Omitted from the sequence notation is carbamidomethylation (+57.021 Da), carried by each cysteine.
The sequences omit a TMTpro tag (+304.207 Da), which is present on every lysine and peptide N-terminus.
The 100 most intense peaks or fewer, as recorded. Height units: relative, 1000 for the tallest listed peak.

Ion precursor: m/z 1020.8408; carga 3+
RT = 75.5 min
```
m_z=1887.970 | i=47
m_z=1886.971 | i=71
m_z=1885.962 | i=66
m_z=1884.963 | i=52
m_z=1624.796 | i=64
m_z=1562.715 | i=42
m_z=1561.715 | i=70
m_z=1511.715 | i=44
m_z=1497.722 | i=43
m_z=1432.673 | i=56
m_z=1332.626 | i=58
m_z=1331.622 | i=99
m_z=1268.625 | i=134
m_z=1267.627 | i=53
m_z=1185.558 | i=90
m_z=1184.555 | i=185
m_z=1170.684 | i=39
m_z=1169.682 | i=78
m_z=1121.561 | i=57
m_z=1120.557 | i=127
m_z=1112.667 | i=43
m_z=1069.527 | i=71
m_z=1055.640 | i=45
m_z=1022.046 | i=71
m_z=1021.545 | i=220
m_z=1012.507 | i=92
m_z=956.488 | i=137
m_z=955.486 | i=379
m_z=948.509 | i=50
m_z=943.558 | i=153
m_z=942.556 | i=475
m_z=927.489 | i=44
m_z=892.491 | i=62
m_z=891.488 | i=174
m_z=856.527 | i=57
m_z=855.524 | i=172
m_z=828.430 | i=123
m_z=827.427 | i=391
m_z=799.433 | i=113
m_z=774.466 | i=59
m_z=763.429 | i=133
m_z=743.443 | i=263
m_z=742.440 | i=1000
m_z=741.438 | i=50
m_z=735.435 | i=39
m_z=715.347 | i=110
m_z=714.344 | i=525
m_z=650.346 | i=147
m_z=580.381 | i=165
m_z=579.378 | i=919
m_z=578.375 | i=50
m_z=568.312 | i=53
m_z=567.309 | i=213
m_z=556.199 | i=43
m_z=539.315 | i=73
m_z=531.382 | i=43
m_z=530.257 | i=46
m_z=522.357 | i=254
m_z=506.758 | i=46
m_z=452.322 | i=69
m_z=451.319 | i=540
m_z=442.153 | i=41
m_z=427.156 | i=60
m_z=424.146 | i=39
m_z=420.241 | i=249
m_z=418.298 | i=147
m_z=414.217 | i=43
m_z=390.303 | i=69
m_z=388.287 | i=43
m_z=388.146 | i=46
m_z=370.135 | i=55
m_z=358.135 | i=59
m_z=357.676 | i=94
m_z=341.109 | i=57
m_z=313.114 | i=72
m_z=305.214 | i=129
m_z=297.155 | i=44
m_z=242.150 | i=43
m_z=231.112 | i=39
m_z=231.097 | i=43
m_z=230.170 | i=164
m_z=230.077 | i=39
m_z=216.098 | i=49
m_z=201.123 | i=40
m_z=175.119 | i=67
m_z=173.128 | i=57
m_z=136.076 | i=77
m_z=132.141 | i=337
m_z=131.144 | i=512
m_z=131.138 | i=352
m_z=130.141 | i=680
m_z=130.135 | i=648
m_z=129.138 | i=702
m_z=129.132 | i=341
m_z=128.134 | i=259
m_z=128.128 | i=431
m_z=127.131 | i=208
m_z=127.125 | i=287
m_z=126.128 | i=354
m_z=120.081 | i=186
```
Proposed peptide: DFM(ox)IQGGDFTEGN(deam)GTGGISIYGAK, fairly high, 90%
Monoisotopic mass: 3059.5043 Da
Precursor mass error: -1.2 ppm
Bonds covered: 20 of 23
Observed mass: 3059.501 Da
Residues the ladder does not order: G12-T15
Fragment assignments: 120.081 immonium F, 126.128 reporter, 127.125 reporter, 127.131 reporter, 128.128 reporter, 128.134 reporter, 129.132 reporter, 129.138 reporter, 130.135 reporter, 130.141 reporter, 131.138 reporter, 131.144 reporter, 132.141 reporter, 136.076 immonium Y, 173.128 int. IS-CO, 201.123 int. IS, 216.098 int. GTG, 230.077 int. GGD, 231.097 int. TE, 242.150 int. IQ, 305.214 cleaved tag, 358.135 int. QGGD, 420.241 b1, 451.319 y1, 452.322 y1 M+1, 522.357 y2, 539.315 a2, 567.309 b2, 568.312 b2 M+1, 579.378 y3, 580.381 y3 M+1, 650.346 b3-CH4SO, 714.344 b3, 715.347 b3 M+1, 742.440 y4, 743.443 y4 M+1, 763.429 b4-CH4SO, 799.433 a4, 827.427 b4, 828.430 b4 M+1, 855.524 y5, 856.527 y5 M+1, 891.488 b5-CH4SO, 892.491 b5-CH4SO M+1, 927.489 a5, 942.556 y6, 943.558 y6 M+1, 948.509 b6-CH4SO, 955.486 b5, 956.488 b5 M+1, 1012.507 b6, 1055.640 y7, 1069.527 b7, 1112.667 y8, 1120.557 b8-CH4SO, 1121.561 b8-CH4SO M+1, 1169.682 y9, 1170.684 y9 M+1, 1184.555 b8, 1185.558 b8 M+1, 1267.627 b9-CH4SO, 1331.622 b9, 1332.626 b9 M+1, 1432.673 b10, 1497.722 b11-CH4SO, 1561.715 b11, 1562.715 b11 M+1

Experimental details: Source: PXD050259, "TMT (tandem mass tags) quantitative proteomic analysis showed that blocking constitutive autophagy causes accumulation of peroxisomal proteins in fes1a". The sample material stems from Arabidopsis thaliana. Experimental condition: material: seedlings; medium: MS solid medium. The proteins underwent trypsin digestion. Instrument and fragmentation method: Q Exactive HF, HCD.